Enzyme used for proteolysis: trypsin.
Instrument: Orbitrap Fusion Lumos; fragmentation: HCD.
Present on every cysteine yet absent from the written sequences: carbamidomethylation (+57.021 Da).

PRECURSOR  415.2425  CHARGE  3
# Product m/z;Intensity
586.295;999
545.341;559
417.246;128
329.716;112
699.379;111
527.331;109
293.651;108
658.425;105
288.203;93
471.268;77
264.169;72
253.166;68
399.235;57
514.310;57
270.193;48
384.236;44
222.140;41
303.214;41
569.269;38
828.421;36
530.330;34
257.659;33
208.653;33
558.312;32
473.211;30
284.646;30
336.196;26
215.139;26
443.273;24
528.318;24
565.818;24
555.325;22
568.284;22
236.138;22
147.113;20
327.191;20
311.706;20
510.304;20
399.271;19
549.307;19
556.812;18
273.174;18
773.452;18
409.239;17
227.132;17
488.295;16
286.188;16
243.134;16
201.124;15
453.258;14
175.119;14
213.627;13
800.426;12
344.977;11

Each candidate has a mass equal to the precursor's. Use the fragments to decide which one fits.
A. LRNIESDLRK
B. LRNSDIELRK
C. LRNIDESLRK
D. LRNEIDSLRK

LRNSDIELRK, labeled B. For the b and y ions, the match counts are 8 for A, 18 for B, 8 for C and 8 for D.

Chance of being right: 0.99
Labelled peaks:
147.113  y1
208.653  y3(2+)
215.139  int. IE-28
227.132  b4-18(2+)
236.138  b4(2+)
243.134  int. IE
253.166  b2-17
264.169  y4-18(2+)
270.193  b2
273.174  y4(2+)
284.646  b5-18(2+)
286.188  y2-17
293.651  b5(2+)
303.214  y2
329.716  y5(2+)
384.236  b3
399.235  int. ELR
399.271  y3-17
409.239  precursor-18(3+)
443.273  a4
453.258  b4-18
471.268  b4
473.211  int. RNSD
527.331  y4-18
528.318  y4-17
545.341  y4
549.307  b9(2+)
556.812  y9-18(2+)
565.818  y9(2+)
568.284  b5-18
569.269  b5-17
586.295  b5
658.425  y5
699.379  b6
773.452  y6
800.426  a7
828.421  b7